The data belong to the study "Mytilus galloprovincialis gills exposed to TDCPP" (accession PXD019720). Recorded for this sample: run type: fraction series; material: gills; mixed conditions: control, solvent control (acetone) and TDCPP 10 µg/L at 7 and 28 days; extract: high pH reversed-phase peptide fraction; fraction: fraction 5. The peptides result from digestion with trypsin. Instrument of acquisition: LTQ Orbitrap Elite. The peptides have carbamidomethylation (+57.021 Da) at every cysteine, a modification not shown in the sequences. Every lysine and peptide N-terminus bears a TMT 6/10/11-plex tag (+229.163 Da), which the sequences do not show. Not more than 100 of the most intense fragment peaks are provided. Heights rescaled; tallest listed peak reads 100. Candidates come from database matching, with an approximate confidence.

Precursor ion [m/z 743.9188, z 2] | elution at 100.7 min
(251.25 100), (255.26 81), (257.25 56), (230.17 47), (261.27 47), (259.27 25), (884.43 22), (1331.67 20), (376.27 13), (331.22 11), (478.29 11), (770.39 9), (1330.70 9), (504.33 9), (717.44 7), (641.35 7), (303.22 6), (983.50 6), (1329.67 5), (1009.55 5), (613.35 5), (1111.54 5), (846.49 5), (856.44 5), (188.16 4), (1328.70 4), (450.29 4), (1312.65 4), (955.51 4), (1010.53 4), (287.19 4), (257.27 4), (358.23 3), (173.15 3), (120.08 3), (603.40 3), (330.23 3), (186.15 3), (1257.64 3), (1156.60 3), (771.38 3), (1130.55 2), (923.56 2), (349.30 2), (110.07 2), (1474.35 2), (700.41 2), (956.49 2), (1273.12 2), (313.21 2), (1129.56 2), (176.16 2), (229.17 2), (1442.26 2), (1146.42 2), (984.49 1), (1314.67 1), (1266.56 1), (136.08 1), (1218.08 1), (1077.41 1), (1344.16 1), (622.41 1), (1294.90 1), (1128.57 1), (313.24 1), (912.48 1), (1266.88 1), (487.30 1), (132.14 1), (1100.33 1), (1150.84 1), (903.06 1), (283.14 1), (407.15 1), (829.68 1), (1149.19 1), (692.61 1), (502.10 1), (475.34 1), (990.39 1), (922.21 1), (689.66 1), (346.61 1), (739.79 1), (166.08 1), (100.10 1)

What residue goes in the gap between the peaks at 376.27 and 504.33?
Observed difference: 128.06. Matching residue: glutamine (Q). Residue mass: 128.06.

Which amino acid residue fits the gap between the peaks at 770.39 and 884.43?
The distance between the peaks is 114.04, which fits the residue mass of asparagine (N), 114.04.

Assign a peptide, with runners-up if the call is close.
TFYENVQK - confident

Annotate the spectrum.
F immonium 120.08 | Y immonium 136.08 | whole tag 230.17 | a1 303.22 | b1 331.22 | y1 376.27 | internal-YEN 407.15 | a2 450.29 | b2 478.29 | y2-NH3 487.30 | y2 504.33 | a3 613.35 | b3 641.35 | y4-NH3 700.41 | y4 717.44 | b4 770.39 | y5 846.49 | a5 856.44 | b5 884.43 | a6 955.51 | b6 983.50 | y6 1009.55

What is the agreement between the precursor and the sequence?
That is an error of -0.2 ppm, since the calculated m/z is 743.9189.

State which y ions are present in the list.
y1, y2, y4, y5 and y6.

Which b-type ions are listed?
b1, b2, b3, b4, b5 and b6.